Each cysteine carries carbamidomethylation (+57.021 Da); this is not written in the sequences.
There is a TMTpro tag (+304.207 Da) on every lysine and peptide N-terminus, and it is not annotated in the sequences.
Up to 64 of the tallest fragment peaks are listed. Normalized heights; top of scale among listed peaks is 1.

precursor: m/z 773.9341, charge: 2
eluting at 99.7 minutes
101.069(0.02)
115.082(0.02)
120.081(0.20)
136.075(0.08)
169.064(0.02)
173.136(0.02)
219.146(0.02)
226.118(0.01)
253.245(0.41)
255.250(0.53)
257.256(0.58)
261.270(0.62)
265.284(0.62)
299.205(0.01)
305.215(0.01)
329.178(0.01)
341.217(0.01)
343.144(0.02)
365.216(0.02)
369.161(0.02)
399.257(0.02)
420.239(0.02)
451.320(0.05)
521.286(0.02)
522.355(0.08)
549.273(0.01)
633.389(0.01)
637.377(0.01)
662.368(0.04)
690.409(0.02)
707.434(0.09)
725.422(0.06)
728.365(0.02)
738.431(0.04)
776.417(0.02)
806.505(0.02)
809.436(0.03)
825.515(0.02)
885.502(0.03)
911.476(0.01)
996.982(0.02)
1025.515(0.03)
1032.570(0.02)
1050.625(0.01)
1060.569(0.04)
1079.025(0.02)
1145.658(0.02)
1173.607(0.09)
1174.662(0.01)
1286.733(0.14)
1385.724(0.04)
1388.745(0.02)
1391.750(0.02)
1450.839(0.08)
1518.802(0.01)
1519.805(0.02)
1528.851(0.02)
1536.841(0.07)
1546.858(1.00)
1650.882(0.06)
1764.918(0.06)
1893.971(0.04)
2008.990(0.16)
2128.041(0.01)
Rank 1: DELFTDAK
Posterior probability: 0.90
Other contenders: none found
Theoretical neutral mass: 1545.8536 Da | Precursor error: +0.1 ppm | Bonds covered: 7 of 7 | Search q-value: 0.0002 | Protein match: Carnitine O-palmitoyltransferase 2, mitochondrial (Cpt2, G3GTN3) | Residues: 233-240 | Observed mass: 1545.854 Da | Order taken from the database: none
Matched peaks: immonium F (120.081), tag ion (305.215), b_1 (420.239), y_1 (451.320), a_2 (521.286), y_2 (522.355), b_2 (549.273), y_3 (637.377), b_3 (662.368), y_4 (738.431), b_4 (809.436), y_5 (885.502), b_6 (1025.515), p (1546.858)
Likely co-fragmented peptide: TSRPENAIIYSNNEDFQVGQAK/4 at m/z 773.16, with y_4 (707.434), y_5 (806.505), b_7 (1060.569), b_9 (1286.733), b_11 (1536.841), b_12 (1650.882), b_13 (1764.918), b_14 (1893.971), b_15 (2008.990)

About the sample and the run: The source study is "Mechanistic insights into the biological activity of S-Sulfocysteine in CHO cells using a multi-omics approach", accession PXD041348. Biological source: Cricetulus griseus. Protease used: trypsin. MS instrument: timsTOF Pro.